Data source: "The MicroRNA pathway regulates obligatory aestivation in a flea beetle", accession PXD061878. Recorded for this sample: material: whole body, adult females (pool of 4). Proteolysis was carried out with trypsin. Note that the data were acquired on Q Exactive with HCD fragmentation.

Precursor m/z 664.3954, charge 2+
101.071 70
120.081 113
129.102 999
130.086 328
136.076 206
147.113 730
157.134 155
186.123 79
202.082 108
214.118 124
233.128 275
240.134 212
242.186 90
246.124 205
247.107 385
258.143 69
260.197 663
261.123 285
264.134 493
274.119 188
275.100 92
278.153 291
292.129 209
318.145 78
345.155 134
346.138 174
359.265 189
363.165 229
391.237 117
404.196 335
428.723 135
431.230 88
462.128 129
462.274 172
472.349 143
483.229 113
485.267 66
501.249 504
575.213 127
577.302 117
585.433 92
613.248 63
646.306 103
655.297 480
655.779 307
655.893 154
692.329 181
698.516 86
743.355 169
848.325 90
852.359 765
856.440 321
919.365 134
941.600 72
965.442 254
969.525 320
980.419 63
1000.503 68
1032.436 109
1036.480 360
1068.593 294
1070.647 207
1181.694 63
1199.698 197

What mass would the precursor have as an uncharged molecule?
1326.776 Da, found by subtracting 1.00728 from the m/z and multiplying the difference by 2.

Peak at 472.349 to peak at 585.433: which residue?
That is a gap of 113.084, so it matches leucine or isoleucine (L/I) (residue mass 113.084).

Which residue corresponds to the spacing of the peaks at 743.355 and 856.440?
The gap is 113.085, which matches leucine or isoleucine (L/I), residue mass 113.084.

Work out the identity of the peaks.
147.113  y1
260.197  y2
359.265  y3
472.349  y4
585.433  y5
698.516  y6
941.600  y8
1070.647  y9
1199.698  y10
258.143  b2
743.355  b6
856.440  b7
428.723  b7++
969.525  b8
485.267  b8++
1068.593  b9
129.102  y1-H2O
130.086  y1-NH3
242.186  y2-H2O
240.134  b2-H2O
613.248  b5-NH3

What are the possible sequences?
KEENEIILVLK 99%
Probable co-eluting peptide: QYAIC[+57.0215]DDALMK (2+, m/z 664.30): y2 278.153, b2 292.129, b3 363.165, y3 391.237, y4 462.274, y5 577.302, y6 692.329, y7 852.359, y8 965.442, y9 1036.480